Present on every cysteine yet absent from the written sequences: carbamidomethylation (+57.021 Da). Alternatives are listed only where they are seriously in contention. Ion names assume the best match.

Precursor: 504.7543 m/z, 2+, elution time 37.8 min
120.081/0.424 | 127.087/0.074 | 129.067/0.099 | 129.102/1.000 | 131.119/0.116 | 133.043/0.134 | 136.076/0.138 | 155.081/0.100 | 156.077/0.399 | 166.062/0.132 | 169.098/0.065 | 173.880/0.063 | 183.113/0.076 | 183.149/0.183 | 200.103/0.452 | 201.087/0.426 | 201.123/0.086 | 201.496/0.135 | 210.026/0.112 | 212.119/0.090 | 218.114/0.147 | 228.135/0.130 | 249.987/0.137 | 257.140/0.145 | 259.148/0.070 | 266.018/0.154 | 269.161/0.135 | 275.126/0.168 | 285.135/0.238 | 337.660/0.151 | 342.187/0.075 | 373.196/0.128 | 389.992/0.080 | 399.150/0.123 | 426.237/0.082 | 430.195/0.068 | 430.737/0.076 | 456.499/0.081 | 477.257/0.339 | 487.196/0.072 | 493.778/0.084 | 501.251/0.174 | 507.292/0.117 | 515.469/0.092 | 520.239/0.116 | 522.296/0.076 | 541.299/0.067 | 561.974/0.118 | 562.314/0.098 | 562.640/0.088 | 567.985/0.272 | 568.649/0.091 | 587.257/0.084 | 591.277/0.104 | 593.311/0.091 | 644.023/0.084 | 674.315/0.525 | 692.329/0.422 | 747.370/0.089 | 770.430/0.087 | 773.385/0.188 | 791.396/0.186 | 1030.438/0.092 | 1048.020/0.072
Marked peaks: y2 +QA at 218.11, b4 at 520.24, b5 +A at 591.28, b6 +T at 692.33, b7 +V at 791.40, y2-H2O at 200.10, y2-NH3 at 201.09, y6-NH3 at 587.26, b2-NH3 at 259.15, b6-H2O at 674.32, b6-H2O++ at 337.66, b7-H2O at 773.39, imm. F at 120.08
ID: KFEDATVQA
Match confidence: secure, 99%
Formula: C44H69N11O16; Calculated mass: 1007.4924 Da; Backbone bonds with an ion: 4 of 8; Precursor neutral mass: 1007.494 Da; Peptide ends: one end was not made by the enzyme; Order not fixed by the main ion series: K1-D4, Q8-A9

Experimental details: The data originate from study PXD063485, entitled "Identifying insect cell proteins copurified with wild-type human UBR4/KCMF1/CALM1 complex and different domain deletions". Sampled organism(s): Trichoplusia ni. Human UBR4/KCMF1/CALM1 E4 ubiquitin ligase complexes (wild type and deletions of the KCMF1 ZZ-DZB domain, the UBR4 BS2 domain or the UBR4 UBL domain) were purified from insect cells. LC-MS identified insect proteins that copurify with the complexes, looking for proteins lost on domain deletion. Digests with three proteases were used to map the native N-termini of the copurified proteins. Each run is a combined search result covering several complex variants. Experimental condition: strain: High Five cells; material: purified recombinant human UBR4/KCMF1/CALM1 complex with copurified insect proteins; extract: HisTrap affinity and size-exclusion purification. Cleaved with Asp-N. Fragmentation by HCD; spectra measured on Orbitrap Exploris 480.